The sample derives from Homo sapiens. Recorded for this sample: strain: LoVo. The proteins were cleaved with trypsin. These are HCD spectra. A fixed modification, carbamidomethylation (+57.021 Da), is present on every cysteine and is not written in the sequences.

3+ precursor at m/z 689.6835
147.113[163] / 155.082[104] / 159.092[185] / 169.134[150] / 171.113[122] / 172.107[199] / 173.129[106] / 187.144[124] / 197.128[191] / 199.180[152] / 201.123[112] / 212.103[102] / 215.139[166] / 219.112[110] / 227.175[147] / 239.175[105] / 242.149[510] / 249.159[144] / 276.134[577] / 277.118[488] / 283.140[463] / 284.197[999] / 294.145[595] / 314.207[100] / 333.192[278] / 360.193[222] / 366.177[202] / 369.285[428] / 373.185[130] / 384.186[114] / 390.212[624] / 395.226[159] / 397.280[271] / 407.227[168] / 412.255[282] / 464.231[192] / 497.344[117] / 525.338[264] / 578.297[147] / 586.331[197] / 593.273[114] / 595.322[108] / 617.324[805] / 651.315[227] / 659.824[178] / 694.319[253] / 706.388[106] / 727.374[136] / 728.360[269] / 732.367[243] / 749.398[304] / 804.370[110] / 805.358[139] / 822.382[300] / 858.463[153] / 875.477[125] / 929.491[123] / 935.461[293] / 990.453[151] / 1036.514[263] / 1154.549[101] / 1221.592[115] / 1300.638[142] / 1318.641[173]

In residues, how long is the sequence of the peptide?
17 amino acid residues.

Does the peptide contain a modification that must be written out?
Yes, the peptide carries carbamylation on the N-terminus.

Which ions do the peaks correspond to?
147.11 is y1; 159.09 is immonium W; 283.14 is int. PGQ; 333.19 is y2; 360.19 is int. PVY; 373.19 is b3-NH3; 384.19 is int. PGQT; 390.21 is b3; 464.23 is y3; 586.33 is b5; 593.27 is y4; 651.32 is y11-NH3++; 659.82 is y11++; 694.32 is y5; 732.37 is b6-NH3; 749.40 is b6; 804.37 is y6-H2O; 805.36 is y6-NH3; 822.38 is y6; 935.46 is y7; 1036.51 is y8; 1221.59 is y10; 1300.64 is y11-H2O; 1318.64 is y11

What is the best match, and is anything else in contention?
[+43.0058]-FAKPVYPGQTLQTEMWK
Match confidence: 0.98

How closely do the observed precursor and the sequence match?
By calculation the m/z is 689.6838, which means an error of -0.4 ppm.

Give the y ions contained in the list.
y1, y2, y3, y4, y5, y6, y7, y8, y10 and y11.

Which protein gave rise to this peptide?
Peroxisomal multifunctional enzyme type 2 (HSD17B4, P51659), residues 563 to 579.